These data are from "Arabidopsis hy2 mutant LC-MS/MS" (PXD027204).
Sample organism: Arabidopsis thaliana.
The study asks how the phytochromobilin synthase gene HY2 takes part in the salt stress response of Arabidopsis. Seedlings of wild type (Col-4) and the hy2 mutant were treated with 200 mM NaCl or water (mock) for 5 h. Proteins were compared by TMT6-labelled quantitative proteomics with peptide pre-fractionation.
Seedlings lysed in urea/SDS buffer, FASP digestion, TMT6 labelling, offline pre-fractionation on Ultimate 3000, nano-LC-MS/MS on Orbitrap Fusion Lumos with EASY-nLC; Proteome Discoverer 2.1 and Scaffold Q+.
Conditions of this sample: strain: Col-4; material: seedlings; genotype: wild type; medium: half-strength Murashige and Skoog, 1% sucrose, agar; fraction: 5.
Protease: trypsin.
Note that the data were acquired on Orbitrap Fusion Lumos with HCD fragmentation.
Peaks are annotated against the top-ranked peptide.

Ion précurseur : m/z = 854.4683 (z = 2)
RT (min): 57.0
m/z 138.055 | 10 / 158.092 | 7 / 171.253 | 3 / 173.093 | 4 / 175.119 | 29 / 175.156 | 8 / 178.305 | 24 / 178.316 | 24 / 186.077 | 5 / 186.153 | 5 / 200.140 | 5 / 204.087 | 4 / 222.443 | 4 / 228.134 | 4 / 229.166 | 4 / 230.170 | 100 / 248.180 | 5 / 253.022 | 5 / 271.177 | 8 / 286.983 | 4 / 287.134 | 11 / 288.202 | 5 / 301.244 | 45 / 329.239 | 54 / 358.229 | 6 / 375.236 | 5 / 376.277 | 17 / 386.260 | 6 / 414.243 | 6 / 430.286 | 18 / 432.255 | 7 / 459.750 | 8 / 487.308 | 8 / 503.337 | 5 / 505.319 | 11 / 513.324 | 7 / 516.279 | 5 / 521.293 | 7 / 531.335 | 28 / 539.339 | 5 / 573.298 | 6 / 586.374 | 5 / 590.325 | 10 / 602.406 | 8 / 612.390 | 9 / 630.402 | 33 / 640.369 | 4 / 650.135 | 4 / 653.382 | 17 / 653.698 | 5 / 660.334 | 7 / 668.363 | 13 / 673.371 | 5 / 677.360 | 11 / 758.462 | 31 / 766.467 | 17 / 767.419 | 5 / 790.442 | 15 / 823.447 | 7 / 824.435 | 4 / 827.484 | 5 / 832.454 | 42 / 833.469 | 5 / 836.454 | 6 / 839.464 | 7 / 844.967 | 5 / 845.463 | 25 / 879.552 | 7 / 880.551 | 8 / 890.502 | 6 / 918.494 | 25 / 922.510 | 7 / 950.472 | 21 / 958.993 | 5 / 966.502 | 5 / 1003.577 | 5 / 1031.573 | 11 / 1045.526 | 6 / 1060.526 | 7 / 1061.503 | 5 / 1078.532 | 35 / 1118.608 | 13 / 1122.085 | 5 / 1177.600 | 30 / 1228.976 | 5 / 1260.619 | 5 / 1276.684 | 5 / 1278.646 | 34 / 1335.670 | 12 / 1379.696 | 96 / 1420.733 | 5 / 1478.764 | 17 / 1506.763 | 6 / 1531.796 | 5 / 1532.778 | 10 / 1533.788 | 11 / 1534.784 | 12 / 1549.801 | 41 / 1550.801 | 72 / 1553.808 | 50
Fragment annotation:
158.092	y1-NH3
175.119	y1
200.140	int. VQ-CO
228.134	int. VQ
230.170	intact tag
271.177	y2-NH3
288.202	y2
301.244	a1
329.239	b1
375.236	y3
414.243	y4-H2O
430.286	b2
432.255	y4
503.337	a3
513.324	b3-H2O
516.279	y5-NH3
531.335	b3
573.298	y6-NH3
590.325	y6
602.406	a4
612.390	b4-H2O
630.402	b4
660.334	y7-NH3
677.360	y7
758.462	b5
790.442	y8
845.463	prec-H2O^2
890.502	a6
918.494	b6
950.472	y9
1003.577	a7
1031.573	b7
1060.526	y10-H2O
1061.503	y10-NH3
1078.532	y10
1118.608	b8
1177.600	y11
1276.684	b10
1278.646	y12
1379.696	y13
1420.733	b12
Leading candidate: (tmt)-VTTVQC(cam)LSGTGSLR
Posterior probability: 0.99
PTMs: a TMT 6/10/11-plex tag on the N-terminus and carbamidomethylation on C6
Intensity explained: 56%
Cleavages seen: 12 of 13